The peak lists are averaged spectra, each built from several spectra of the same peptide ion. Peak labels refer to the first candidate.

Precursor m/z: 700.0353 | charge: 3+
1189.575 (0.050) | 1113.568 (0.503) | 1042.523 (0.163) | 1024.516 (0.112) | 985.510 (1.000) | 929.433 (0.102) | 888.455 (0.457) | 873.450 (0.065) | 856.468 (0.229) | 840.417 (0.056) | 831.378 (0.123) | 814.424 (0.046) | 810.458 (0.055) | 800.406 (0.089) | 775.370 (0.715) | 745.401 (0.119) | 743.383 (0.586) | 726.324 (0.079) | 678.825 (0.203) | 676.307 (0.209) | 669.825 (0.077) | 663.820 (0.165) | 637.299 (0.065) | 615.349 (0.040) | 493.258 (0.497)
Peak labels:
ion	m/z
b9²⁺	493.258
y6	676.307
b7	743.383
y7	775.370
b8	856.468
y8	888.455
b9	985.510
b10-H2O	1024.516
b10	1042.523
b11	1113.568
Best candidate: STSKPIEIEGAPLVDEDGLK
How sure: 0.90
Calculated monoisotopic mass: 2097.0841 Da | Bond coverage: 8 of 19 | Stretches of unproven order: S1-E7, D15-K20

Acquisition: The origin of the sample is Zea mays. Fragmentation was done with CID.